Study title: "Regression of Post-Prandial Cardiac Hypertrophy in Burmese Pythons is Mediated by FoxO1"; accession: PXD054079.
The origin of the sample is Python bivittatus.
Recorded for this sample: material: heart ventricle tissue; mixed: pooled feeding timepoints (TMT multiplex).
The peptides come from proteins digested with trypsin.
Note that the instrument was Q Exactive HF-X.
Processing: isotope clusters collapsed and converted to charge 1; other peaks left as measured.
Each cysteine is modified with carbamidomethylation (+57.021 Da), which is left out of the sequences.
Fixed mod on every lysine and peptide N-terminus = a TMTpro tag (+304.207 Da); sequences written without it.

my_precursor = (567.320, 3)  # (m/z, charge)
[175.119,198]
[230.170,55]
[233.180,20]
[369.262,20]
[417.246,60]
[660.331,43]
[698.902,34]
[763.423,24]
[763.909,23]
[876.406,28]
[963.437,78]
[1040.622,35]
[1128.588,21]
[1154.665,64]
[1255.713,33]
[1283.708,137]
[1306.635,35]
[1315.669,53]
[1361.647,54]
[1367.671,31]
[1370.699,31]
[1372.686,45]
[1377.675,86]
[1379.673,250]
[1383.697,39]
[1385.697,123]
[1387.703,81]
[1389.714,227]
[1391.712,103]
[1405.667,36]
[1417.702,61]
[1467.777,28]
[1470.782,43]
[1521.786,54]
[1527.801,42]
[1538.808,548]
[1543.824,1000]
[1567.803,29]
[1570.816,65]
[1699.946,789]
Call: KSSENELER
Probability: 0.99
Chemical formula: C59[13C]14H124N16[15N]4O25; Calculated mass: 1698.9398 Da; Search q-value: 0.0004; From protein: Plectin isoform X1 (LOC103048428, A0A9F3QTW4); Precursor neutral mass: 1698.938 Da
Labelled peaks:
1699.946 → parent
175.119 → y1
1283.708 → b6
963.437 → y8
1154.665 → b5
417.246 → y3
660.331 → y5
1040.622 → b4
698.902 → b7^2+
1255.713 → a6
876.406 → y7
763.423 → b8^2+
369.262 → b1^2+